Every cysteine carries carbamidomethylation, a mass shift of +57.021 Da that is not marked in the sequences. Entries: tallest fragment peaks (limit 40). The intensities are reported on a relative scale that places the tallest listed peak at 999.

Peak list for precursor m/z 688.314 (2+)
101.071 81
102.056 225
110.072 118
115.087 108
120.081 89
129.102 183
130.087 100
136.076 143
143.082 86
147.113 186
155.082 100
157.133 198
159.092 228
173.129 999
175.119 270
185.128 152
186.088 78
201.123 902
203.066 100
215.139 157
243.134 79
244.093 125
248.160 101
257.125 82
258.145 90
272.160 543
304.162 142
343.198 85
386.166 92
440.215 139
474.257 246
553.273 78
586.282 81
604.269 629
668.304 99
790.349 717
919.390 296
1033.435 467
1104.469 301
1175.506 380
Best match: SLAANEWGNEER (secure, 99%)
Monoisotopic mass: 1374.6164 Da
Share of listed intensity explained: 79%
Precursor neutral mass: 1374.613 Da
Termini: one end was not made by the enzyme
Ions assigned: E immonium = 102.056, internal-AA-CO = 115.087, internal-AA = 143.082, internal-LA-CO = 157.133, W immonium = 159.092, a2 = 173.129, y1 = 175.119, internal-LA = 185.128, internal-AN = 186.088, b2 = 201.123, internal-NE = 244.093, internal-AAN = 257.125, b3 = 272.160, y2 = 304.162, b4 = 343.198, internal-AANE = 386.166, b5-NH3 = 440.215, b6 = 586.282, y5 = 604.269, y6 = 790.349, y7 = 919.390, y8 = 1033.435, y9 = 1104.469, y10 = 1175.506

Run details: Protease: trypsin. The data were collected using HCD fragmentation.